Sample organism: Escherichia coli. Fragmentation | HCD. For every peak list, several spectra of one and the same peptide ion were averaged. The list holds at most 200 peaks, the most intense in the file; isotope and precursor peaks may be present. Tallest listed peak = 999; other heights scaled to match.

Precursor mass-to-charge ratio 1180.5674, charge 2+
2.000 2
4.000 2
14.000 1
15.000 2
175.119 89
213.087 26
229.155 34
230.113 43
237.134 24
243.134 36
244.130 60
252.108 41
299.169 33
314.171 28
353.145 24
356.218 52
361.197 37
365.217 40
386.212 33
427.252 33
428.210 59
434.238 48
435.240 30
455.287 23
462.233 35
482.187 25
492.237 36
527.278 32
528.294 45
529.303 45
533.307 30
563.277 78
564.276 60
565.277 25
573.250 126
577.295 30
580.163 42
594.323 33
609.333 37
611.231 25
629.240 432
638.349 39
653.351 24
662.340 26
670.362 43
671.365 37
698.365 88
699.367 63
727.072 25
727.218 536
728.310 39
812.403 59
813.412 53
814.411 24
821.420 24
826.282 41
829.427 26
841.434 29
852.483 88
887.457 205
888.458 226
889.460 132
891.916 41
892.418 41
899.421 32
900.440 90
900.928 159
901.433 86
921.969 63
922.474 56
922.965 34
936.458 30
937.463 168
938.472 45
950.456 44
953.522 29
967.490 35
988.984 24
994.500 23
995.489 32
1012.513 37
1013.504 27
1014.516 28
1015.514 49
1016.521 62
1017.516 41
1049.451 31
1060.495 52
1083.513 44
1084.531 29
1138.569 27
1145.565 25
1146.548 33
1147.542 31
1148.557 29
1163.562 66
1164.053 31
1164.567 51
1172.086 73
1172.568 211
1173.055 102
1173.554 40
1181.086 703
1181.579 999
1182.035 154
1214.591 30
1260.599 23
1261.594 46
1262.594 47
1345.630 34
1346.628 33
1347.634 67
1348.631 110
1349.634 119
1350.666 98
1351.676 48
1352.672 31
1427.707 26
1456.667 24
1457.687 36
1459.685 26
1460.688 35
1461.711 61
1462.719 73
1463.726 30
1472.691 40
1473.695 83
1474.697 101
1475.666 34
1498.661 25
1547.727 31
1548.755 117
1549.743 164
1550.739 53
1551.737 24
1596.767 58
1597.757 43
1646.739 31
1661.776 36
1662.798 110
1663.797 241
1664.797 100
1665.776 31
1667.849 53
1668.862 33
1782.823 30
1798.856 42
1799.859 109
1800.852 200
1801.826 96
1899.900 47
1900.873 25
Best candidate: AGLGYVHNSLSN(+0.98)MQPQVAMWR, 0.98
Explained intensity: 39% | Cleavages seen: 16 of 20 | Source protein: Outer membrane protein assembly factor BamA (bamA, P0A940) | Protein's organism: Escherichia coli
Peak annotations: 175.119: y1; 299.169: b4; 361.197: y2; 434.238: a5; 435.240: a5 isotope; 462.233: b5; 492.237: y3; 563.277: y4; 564.276: y4 isotope; 565.277: y4 2nd isotope; 662.340: y5; 670.362: a7; 671.365: a7 isotope; 698.365: b7; 699.367: b7 isotope; 728.310: b14-H2O 2+; 812.403: b8; 813.412: b8 isotope; 814.411: b8 2nd isotope; 887.457: y7; 888.458: y7 isotope; 889.460: y7 2nd isotope; 891.916: y15-NH3 2+; 892.418: y15-NH3 2+ isotope; 899.421: b9; 900.440: y15 2+; 900.928: y15 2+ isotope; 901.433: y15 2+ 2nd isotope; 994.500: b10-H2O; 995.489: b10-NH3; 1012.513: b10; 1013.504: b10 isotope; 1014.516: b10 2nd isotope; 1015.514: y8; 1016.521: y8 isotope; 1017.516: y8 2nd isotope; 1084.531: b20-H2O 2+; 1146.548: y9; 1147.542: y9 isotope; 1148.557: y9 2nd isotope; 1172.086: p-NH3 2+; 1214.591: b12; 1261.594: y10; 1262.594: y10 isotope; 1345.630: b13; 1346.628: b13 isotope; 1348.631: y11; 1349.634: y11 isotope; 1456.667: b14-NH3; 1457.687: b14-NH3 isotope; 1461.711: y12; 1462.719: y12 isotope; 1463.726: y12 2nd isotope; 1473.695: b14; 1474.697: b14 isotope; 1548.755: y13; 1549.743: y13 isotope; 1550.739: y13 2nd isotope; 1551.737: y13 3rd isotope; 1662.798: y14; 1782.823: y15-NH3; 1799.859: y15; 1800.852: y15 isotope; 1801.826: y15 2nd isotope